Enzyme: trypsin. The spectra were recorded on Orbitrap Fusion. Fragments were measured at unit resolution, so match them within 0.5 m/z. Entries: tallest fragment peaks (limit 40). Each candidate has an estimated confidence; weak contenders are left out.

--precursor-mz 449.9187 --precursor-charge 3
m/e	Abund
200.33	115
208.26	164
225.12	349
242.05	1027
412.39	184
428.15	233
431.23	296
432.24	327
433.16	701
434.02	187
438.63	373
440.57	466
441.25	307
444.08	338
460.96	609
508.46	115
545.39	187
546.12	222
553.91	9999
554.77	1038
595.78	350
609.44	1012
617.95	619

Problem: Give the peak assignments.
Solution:
460.96,y7(2+)
553.91,y8(2+) +W
617.95,y9(2+) +Q
242.05,b2 +LQ
428.15,b3 +W
225.12,b2-NH3
444.08,p-H2O(3+)

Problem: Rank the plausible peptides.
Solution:
#1 LQWFLDEIKR	99%

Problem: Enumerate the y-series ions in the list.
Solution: y7, y8 and y9.

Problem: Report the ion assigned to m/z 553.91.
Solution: The peak at m/z 553.91 is y8(2+): the last 8 residues (WFLDEIKR), charge 2+.

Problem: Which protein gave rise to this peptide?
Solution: diaminopimelate decarboxylase (KP509_14G008300, A0A8T2T5I2), residues 248 to 257.